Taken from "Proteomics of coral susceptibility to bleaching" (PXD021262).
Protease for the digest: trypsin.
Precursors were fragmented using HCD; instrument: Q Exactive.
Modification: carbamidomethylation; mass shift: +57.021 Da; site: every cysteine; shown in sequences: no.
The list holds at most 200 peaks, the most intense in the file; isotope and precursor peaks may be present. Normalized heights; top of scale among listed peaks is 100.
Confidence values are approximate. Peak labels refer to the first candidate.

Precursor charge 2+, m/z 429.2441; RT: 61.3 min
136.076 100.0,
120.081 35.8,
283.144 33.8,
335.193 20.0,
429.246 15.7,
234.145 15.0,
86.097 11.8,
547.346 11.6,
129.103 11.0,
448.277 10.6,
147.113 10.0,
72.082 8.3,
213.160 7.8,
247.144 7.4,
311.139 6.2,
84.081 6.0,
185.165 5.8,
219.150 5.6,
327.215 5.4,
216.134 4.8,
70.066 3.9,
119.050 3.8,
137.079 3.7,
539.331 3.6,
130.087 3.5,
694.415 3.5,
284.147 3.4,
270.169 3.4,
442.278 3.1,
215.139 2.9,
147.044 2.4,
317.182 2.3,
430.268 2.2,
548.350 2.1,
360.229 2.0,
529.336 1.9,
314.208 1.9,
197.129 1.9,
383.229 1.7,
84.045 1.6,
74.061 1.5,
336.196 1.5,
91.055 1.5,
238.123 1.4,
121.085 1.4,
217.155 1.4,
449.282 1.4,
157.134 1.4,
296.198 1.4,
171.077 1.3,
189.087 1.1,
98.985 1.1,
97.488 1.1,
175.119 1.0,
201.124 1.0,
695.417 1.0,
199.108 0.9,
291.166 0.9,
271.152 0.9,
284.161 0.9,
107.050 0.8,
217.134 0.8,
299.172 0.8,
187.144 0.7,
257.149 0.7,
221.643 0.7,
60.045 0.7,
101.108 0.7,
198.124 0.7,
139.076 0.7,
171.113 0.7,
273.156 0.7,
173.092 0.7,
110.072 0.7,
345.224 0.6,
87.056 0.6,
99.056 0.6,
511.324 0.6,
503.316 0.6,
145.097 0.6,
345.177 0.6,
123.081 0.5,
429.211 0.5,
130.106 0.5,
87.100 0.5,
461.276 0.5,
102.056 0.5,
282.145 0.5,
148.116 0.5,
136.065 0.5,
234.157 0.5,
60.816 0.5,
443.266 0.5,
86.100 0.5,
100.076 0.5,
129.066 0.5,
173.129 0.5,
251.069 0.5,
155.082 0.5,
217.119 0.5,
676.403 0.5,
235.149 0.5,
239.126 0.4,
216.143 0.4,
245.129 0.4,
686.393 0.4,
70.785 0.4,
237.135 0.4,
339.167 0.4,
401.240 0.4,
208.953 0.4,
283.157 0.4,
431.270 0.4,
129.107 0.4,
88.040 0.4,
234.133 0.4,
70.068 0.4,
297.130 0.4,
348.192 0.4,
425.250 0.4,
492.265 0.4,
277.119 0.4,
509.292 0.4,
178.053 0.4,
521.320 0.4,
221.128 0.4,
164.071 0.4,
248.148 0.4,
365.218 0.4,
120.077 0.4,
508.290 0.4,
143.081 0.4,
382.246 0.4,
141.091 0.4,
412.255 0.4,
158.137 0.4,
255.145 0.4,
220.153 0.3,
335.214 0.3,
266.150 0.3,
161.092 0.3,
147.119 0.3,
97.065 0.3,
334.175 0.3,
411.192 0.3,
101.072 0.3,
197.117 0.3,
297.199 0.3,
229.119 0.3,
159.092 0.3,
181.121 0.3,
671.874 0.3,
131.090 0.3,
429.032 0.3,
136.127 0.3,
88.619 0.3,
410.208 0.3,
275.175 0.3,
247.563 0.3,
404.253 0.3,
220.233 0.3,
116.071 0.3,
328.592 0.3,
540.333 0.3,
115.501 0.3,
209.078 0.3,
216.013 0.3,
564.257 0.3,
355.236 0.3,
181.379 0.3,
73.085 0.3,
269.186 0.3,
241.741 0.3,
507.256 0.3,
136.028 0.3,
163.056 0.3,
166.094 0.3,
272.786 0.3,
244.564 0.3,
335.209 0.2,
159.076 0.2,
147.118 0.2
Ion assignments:
60.05	imm S
72.08	imm V
73.09	imm V 13C
74.06	imm T
84.08	imm K-NH3
86.10	imm L/I
87.10	imm L/I 13C
101.11	imm K
120.08	imm F
121.09	imm F 13C
129.10	y1-H2O+
130.09	y1-NH3+
130.11	y1-H2O+ 13C
131.09	y1-NH3+ 13C
136.08	imm Y
137.08	imm Y 13C
147.11	y1+
148.12	y1+ 13C
161.09	internal-TS-CO
171.08	internal-TS-H2O
185.17	internal-VL-CO
187.14	internal-LT-CO
189.09	internal-TS
197.13	internal-LT-H2O
213.16	internal-VL
215.14	internal-LT
216.13	y2-H2O+
216.14	internal-LT 13C
217.12	y2-NH3+
219.15	internal-FV-CO
220.15	internal-FV-CO 13C
234.15	y2+
235.15	y2+ 13C
247.14	internal-FV
248.15	internal-FV 13C
283.14	a2+
284.15	a2+ 13C
296.20	internal-VLT-H2O
297.20	internal-VLT-H2O 13C
311.14	b2+
314.21	internal-VLT
317.18	y3-H2O+
335.19	y3+
336.20	y3+ 13C
360.23	internal-FVL
401.24	internal-VLTS
410.21	b3+
430.27	y4-H2O+
431.27	y4-H2O+ 13C
448.28	y4+
449.28	y4+ 13C
461.28	internal-FVLT
529.34	y5-H2O+
547.35	y5+
548.35	y5+ 13C
676.40	y6-H2O+
694.42	y6+
695.42	y6+ 13C
Ranking:
#1 YFVLTSK (99%)
Error: +4.9 ppm; Share of listed intensity explained: 78%; Bond coverage: 6 of 6; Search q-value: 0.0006